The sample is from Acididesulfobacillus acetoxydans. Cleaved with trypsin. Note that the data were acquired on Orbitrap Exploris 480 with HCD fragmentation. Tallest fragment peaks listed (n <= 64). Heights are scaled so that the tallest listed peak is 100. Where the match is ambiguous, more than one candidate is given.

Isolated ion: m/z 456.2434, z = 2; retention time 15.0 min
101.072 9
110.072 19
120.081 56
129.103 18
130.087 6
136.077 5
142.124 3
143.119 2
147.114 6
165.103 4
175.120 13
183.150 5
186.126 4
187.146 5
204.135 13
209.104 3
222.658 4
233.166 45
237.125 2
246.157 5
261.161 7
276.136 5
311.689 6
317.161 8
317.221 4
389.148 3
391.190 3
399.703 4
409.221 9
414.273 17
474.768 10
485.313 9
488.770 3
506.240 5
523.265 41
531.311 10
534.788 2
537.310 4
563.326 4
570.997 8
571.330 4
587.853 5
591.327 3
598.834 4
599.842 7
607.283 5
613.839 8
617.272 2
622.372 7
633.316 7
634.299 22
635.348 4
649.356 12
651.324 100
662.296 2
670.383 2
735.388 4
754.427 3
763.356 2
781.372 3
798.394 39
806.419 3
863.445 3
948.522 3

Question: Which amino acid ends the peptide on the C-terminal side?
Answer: R, arginine.

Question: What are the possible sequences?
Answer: LFQNYAR
P(correct): 99%
Also possible: n/a

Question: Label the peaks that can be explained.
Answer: 651.324 (y5+), 120.081 (F immonium), 233.166 (a2+), 523.265 (y4+), 798.394 (y6+), 634.299 (y5-NH3+), 175.120 (y1+), 101.072 (Q immonium), 409.221 (y3+), 261.161 (b2+), 506.240 (y4-NH3+), 246.157 (y2+), 136.077 (Y immonium), 276.136 (internal-FQ), 399.703 (y6++), 781.372 (y6-NH3+), 391.190 (y6-NH3++)
Probable co-eluting peptide: ITYRADKAGIIHAPIGK (4+), giving 147.114 (y1+), 204.135 (y2+), 317.221 (y3+), 414.273 (y4+), 485.313 (y5+), 622.372 (y6+)